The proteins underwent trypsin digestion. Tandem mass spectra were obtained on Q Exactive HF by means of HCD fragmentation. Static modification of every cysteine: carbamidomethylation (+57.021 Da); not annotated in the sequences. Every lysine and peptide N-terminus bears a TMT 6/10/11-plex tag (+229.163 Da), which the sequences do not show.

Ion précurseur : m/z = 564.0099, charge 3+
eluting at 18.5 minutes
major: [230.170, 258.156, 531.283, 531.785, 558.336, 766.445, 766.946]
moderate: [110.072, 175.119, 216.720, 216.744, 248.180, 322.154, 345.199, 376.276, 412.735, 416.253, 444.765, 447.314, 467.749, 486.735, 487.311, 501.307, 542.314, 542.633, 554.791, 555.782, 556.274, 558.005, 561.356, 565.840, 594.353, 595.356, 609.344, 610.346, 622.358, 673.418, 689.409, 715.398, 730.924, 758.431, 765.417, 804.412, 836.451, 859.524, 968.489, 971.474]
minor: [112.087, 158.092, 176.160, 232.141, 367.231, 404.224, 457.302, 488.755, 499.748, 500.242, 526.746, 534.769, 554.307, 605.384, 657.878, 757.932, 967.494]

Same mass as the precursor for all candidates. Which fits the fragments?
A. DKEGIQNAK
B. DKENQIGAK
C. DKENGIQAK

The answer is A, DKEGIQNAK.

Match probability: 0.99
Fragment matches:
- y1, 376.276
- y2, 447.314
- y3, 561.356
- y4, 689.409
- y6, 859.524
- y8²⁺, 673.418
- b1, 345.199
- b3²⁺, 416.253
- b4²⁺, 444.765
- b5²⁺, 501.307
- b7²⁺, 622.358
- b8²⁺, 657.878
- p-H2O³⁺, 558.005
- p-NH3³⁺, 558.336
- whole tag, 230.170